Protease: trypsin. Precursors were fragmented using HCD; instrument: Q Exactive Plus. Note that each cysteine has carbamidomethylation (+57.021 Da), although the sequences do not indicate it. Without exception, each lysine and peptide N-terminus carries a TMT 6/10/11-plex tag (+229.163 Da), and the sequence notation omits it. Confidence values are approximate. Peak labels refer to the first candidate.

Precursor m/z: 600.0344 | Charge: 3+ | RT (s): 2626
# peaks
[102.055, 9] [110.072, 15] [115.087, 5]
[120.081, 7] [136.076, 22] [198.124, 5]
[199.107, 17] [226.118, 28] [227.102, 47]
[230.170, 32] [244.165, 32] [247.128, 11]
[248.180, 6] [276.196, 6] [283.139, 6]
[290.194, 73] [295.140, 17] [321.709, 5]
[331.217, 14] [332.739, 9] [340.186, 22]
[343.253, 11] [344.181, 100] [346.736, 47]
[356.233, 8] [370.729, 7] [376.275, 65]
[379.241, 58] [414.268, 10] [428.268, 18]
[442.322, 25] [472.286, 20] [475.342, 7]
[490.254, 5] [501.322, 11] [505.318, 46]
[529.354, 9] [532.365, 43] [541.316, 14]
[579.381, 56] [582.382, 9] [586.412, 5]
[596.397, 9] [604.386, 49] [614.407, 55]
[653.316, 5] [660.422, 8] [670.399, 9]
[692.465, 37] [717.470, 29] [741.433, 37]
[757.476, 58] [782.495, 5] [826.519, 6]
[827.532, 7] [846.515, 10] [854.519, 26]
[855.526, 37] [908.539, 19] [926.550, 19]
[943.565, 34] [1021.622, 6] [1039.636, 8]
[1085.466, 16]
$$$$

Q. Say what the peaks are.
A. y1 at 376.275; y2 at 505.318; y3 at 604.386; y4 at 717.470; y5 at 846.515; y6 at 943.565; y6^2 at 472.286; b1 at 343.253; b2 at 442.322; b3 at 579.381; b3^2 at 290.194; b4 at 692.465; b4^2 at 346.736; b5 at 855.526; b5^2 at 428.268; b7^2 at 541.316; a5 at 827.532; PE-CO internal at 199.107; PE internal at 227.102; PEI internal at 340.186; immonium E at 102.055; immonium H at 110.072; immonium Y at 136.076; whole tag at 230.170

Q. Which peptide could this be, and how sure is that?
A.
  LVHLYPEIVEK (confidence 99%)